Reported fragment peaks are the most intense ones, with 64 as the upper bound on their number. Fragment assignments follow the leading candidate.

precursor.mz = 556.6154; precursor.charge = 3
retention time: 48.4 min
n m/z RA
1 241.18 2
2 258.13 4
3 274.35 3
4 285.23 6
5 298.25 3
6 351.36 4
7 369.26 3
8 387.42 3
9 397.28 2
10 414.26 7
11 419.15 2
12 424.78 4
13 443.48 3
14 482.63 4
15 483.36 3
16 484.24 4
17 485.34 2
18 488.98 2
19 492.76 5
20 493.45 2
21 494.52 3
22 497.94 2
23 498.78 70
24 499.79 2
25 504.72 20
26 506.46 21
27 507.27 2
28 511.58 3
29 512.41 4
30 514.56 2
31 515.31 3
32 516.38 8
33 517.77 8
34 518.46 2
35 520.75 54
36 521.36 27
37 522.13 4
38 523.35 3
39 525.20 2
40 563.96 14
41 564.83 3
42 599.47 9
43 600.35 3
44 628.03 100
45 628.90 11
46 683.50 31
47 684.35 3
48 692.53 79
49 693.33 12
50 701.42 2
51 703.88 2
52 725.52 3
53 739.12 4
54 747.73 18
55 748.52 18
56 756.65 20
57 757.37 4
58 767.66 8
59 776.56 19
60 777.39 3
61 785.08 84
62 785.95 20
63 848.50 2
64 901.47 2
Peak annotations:
274.35: y2 +VR
387.42: y3 +L
516.38: y4 +E
701.42: y5 +K(cam)
848.50: y6 +F
506.46: y7^2 +Y
563.96: y8^2 +D
599.47: y9^2 +A
628.03: y10^2 +G
692.53: y11^2 +E
756.65: y12^2 +Q
504.72: y12^3
785.08: y13^2 +G
285.23: b3 +VGQ
414.26: b4 +E
683.50: y11-18^2 or y5-18
747.73: b13^2 or y12-18^2
ID: VGQEGADYFK(cam)ELVR - 80% / VGQEGADYFKE(cam)LVR - 10%
The peaks do not settle the modification site.
Source protein: Poly granule-associated protein (PP_5008, Q88D20); Measured neutral mass: 1666.824 Da

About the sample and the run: Sample species: Pseudomonas putida KT2440. Sample conditions: strain: KT2440; material: PHA granules; medium: M63 nitrogen-limited minimal medium with 15 mM sodium octanoate; time: 24 hours; extract: sucrose gradient granule isolation. enzyme=trypsin. Instrument = LTQ Orbitrap Velos; fragmentation = CID. Low-resolution MS/MS; allow 0.5 m/z on fragment masses.